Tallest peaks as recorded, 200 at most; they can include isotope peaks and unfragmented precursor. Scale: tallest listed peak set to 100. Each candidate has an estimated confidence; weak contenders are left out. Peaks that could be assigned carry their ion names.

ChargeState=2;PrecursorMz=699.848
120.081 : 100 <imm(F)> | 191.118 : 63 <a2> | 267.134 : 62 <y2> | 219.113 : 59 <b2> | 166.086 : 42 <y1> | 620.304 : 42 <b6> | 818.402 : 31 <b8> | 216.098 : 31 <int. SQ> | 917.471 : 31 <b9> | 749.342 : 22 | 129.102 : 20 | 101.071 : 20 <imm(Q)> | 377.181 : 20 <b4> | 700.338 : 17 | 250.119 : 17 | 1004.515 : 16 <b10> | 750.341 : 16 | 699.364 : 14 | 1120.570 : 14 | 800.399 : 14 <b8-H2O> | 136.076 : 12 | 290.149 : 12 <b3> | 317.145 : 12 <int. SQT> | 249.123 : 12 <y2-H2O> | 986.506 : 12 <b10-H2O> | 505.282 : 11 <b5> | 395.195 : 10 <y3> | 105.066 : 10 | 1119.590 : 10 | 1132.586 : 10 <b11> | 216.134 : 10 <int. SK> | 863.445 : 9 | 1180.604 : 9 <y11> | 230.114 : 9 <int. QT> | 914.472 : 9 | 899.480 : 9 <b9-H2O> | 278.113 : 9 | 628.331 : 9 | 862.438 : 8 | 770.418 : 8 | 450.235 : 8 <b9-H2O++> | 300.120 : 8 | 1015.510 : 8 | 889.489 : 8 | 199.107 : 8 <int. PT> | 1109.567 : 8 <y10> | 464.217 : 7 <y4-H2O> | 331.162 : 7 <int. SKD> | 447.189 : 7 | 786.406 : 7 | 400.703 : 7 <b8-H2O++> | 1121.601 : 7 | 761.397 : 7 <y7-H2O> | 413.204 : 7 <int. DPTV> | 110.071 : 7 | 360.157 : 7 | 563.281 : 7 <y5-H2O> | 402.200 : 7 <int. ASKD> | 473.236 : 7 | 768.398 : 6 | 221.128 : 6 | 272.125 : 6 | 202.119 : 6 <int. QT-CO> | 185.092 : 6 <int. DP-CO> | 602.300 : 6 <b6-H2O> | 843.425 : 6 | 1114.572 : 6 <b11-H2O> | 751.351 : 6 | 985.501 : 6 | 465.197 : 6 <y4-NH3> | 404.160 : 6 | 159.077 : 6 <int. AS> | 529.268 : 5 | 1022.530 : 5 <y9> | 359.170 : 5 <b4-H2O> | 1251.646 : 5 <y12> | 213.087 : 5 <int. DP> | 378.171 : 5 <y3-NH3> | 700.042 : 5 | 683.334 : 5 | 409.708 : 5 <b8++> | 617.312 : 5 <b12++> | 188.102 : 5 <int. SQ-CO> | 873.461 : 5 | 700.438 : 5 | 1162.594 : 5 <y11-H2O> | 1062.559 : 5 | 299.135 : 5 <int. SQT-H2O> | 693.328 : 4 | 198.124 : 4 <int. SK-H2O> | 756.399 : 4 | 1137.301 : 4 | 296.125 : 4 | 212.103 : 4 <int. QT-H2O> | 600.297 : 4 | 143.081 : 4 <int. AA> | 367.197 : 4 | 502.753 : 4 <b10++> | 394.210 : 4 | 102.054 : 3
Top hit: FAASKDPTVSQTF
Certainty: near certain, 99%
Calculated monoisotopic mass: 1397.6827 Da | Bond coverage: 11 of 12 | Species: Homo sapiens | Specificity: one end was not made by the enzyme | Stretches of unproven order: P7-T8

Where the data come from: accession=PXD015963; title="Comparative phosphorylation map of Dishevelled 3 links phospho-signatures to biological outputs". This one is from Homo sapiens. Experimental condition: strain: HEK293T; material: cells, anti-FLAG immunoprecipitate (DVL3 gel band); genotype: FLAG-DVL3 overexpression; treatment: PKCδ co-expression; extract: unenriched digest. The digesting enzyme was trypsin. Fragmentation by HCD; spectra measured on LTQ Orbitrap Elite.